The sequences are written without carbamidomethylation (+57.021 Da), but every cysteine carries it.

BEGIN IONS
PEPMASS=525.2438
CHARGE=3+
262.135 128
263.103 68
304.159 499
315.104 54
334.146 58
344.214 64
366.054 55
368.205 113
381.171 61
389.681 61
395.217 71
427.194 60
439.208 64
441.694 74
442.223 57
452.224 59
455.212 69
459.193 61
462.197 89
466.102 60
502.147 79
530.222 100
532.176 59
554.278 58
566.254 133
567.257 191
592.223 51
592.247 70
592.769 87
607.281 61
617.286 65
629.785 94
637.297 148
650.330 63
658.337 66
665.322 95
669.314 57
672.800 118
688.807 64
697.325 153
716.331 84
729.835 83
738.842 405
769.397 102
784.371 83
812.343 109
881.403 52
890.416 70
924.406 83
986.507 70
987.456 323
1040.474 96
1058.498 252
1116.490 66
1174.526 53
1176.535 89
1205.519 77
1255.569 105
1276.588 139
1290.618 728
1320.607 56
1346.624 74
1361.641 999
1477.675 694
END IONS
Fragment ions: 304.159 y(2)+ +ER, 566.254 y(4)+ +FD, 665.322 y(5)+ +V, 1290.618 y(10)+, 1361.641 y(11)+ +A, 738.842 y(12)++ +D, 381.171 b(4)+, 455.212 b(8)++, 1176.535 y(9)-NH3+, 637.297 y(10)-NH3++, 672.800 y(11)-NH3++, 729.835 y(12)-H2O++, 263.103 int. FD, 368.205 int. PNR
Likeliest peptide: PDAPNREEVFDER (confidence 95%)
Modifications: none
Precursor error: -4.6 ppm
Matched intensity: 42%
From protein: Vinculin (Vcl, Q64727)
Cleavage: one end was not made by the enzyme
Residues the ladder does not order: N5-E8, F10-D11, E12-R13

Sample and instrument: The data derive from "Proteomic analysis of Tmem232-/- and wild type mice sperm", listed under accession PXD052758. The biological source of the sample is Mus musculus. The enzyme used for digestion was trypsin. MS instrument: timsTOF Pro. Fragment peaks have been charge-reduced to 1+ wherever their charge could be determined.